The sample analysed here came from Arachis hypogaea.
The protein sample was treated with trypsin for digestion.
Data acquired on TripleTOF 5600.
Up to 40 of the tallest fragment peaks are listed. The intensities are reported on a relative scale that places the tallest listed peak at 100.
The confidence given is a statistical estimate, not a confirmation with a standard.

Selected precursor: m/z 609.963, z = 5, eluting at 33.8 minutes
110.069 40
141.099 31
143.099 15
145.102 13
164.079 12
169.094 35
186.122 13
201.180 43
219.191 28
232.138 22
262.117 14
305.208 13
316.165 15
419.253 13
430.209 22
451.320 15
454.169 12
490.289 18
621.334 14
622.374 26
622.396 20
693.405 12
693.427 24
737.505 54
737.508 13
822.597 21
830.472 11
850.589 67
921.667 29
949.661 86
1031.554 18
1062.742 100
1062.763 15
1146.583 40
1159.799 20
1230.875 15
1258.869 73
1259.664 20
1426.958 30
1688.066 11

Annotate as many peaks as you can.
110.069 (imm. H); 262.117 (FN internal); 316.165 (PAF internal); 430.209 (PAFN internal); 451.320 (y1); 621.334 (y10-H2O++); 622.374 (y3); 693.427 (y4); 737.508 (b1); 822.597 (a2); 830.472 (y5); 850.589 (b2); 921.667 (a3); 949.661 (b3); 1031.554 (y8); 1062.742 (b4); 1146.583 (y9); 1159.799 (b5); 1230.875 (a6); 1258.869 (b6); 1259.664 (y10); 1426.958 (b8); 1688.066 (b10)

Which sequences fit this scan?
[+304.2054]-K[+304.2054]LVLPVPAFNVIN[+0.9840]GGSHAGNK[+304.2054] (confident, 98%)